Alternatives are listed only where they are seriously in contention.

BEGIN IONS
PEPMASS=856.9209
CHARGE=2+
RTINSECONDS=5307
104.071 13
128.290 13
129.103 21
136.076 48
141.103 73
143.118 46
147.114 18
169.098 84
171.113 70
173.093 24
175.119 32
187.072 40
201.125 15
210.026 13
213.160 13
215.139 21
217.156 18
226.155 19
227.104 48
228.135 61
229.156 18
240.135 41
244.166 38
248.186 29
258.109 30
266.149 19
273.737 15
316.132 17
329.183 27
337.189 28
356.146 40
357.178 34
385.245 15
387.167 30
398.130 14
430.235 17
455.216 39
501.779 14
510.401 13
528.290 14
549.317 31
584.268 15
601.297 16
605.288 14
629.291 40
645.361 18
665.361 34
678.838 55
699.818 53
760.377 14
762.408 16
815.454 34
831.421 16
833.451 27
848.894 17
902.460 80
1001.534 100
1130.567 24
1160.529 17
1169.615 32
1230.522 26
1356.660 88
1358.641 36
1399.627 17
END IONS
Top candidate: VAGEPEEVAADEELVR (prob. 0.99)
PTMs: none
Calculated mass: 1711.8265 Da
Precursor error: +0.5 ppm
Intensity explained: 39%
Bonds covered: 10 of 15
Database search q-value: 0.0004
From protein: Clu domain-containing protein (Mp_6g08800, A0AAF6BQ08)
Organism: Marchantia polymorpha
Measured neutral mass: 1711.827 Da
Fragment assignments: {"y1": 175.119, "y5": 645.361, "y6": 760.377, "y7": 831.421, "y8": 902.460, "y9": 1001.534, "y10": 1130.567, "y12": 1356.660, "y12++": 678.838, "b2": 171.113, "b3": 228.135, "b4": 357.178, "a2": 143.118, "a4": 329.183, "internal AGE": 258.109, "internal EPE": 356.146, "internal PEEV": 455.216}

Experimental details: The sample was prepared from Marchantia polymorpha. Digestion protease: trypsin. The fragmentation method was HCD, and the measurements were made on Q Exactive.